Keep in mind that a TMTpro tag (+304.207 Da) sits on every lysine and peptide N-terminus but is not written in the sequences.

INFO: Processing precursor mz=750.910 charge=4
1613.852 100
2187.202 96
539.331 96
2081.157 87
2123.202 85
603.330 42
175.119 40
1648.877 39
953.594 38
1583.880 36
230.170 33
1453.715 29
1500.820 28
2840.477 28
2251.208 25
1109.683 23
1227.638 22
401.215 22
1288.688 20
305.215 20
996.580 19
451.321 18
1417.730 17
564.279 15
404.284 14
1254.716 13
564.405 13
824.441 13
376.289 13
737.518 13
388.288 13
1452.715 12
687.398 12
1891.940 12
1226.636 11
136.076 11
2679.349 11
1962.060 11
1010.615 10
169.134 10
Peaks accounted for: 175.12 -> y(1) +R, 401.22 -> y(3) +PE, 564.28 -> y(4) +Y, 996.58 -> y(5) +K, 1288.69 -> y(7) +YE, 1417.73 -> y(8) +E, 1613.85 -> y(10) +PV, 1891.94 -> y(12) +YD, 737.52 -> b(1) +K, 953.59 -> b(3) +TD, 1010.62 -> b(4) +G, 1109.68 -> b(5) +V, 1500.82 -> prec 2+, 136.08 -> imm. Y, 305.22 -> intact tag
Proposed sequence: KTDGVYDPVEYEKYPER
Confidence in the match: near certain, 99%
Lower-ranked matches: none in contention
Formula: C118[13C]21H213N25[15N]6O41 | Explained intensity: 33% | Backbone bonds with an ion: 11 of 16 | From protein: Alpha-aminoadipic semialdehyde synthase, mitochondrial (Aass, Q99K67) | Residues: 274-290 | Stretches of unproven order: T2-D3, Y6-D7, P8-V9, Y11-E12, P15-E16

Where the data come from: Sample species: Mus musculus. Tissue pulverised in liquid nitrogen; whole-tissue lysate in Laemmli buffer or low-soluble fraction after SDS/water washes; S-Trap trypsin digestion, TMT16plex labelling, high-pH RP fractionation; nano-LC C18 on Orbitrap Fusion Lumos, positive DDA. Conditions of this sample: strain: C57BL/6J; genotype: wild type; mixed in run: ages 6, 15, 24 and 30 months. The proteins were cleaved with trypsin. Note that the instrument was Orbitrap Fusion Lumos.